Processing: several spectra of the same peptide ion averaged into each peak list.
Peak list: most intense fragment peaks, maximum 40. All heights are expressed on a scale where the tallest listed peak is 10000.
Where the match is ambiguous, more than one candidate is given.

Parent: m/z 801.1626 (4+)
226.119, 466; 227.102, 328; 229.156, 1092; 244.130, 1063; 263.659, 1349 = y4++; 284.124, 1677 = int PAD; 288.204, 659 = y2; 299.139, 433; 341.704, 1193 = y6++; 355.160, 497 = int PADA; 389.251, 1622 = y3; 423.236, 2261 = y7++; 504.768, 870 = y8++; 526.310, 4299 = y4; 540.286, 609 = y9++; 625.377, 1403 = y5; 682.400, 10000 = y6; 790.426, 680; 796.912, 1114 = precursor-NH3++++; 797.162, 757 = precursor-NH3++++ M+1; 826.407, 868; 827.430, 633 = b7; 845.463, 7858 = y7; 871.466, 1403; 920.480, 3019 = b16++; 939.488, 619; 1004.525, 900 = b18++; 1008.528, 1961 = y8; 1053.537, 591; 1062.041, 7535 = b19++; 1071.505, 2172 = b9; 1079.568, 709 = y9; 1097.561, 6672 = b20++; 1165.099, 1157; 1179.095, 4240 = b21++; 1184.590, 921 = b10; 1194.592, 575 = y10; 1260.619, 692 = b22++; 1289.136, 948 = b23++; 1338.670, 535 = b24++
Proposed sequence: SNNIRIEEDLLGTREVPADAYYGVHTLR
P(correct): 0.90
Chemical formula: C139H221N41O46 | Monoisotopic mass: 3200.6214 Da | Share of listed intensity explained: 89% | From protein: Aspartate ammonia-lyase (aspA, P0AC38) | Protein positions: 2-29 | Organism: Escherichia coli | Stretches of unproven order: S1-E7, E8-D9, L11-V16, P17-A18, L27-R28

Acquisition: Derived from Escherichia coli. Fragmentation type: HCD.